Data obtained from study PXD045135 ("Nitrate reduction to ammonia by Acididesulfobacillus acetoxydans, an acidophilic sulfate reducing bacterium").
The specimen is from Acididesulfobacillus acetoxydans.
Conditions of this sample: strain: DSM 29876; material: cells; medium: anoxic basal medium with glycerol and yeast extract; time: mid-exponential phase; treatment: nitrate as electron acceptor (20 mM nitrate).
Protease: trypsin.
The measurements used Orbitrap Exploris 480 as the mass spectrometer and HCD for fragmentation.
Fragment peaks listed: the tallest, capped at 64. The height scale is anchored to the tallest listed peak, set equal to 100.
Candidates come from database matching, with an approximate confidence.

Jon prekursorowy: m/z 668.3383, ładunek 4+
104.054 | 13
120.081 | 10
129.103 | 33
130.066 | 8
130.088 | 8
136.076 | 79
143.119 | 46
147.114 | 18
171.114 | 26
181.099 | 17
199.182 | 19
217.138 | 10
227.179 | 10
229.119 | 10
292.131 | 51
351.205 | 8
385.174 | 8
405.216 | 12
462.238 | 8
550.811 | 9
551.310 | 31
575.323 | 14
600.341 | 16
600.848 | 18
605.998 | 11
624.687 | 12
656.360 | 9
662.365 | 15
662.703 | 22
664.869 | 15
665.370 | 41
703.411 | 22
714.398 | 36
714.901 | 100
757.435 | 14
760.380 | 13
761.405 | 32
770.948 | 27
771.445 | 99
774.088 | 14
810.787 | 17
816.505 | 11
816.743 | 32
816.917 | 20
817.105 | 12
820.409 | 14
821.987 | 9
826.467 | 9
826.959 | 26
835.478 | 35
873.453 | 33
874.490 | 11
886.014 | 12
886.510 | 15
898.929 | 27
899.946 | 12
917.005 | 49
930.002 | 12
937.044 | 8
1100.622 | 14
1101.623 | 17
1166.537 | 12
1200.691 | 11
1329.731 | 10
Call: KLDFAWIPTADFVNTMNDANMKK, 90%
Mods: none
Elemental formula: C120H184N30O35S2
Theoretical neutral mass: 2669.2982 Da
From protein: Periplasmic dipeptide transport protein (DEACI_3319, A0A8S0X6L4)
Species: Acididesulfobacillus acetoxydans
Observed mass: 2669.324 Da
Stretches of unproven order: K1-A5, P8-V13, N14-M16, N17-K22
Peaks accounted for:
104.05: Imm-M
120.08: Imm-F
129.10: y1-H2O
130.09: y1-NH3
147.11: y1
575.32: b5
761.41: b6
820.41: y7
874.49: b7
898.93: y16++
1166.54: y10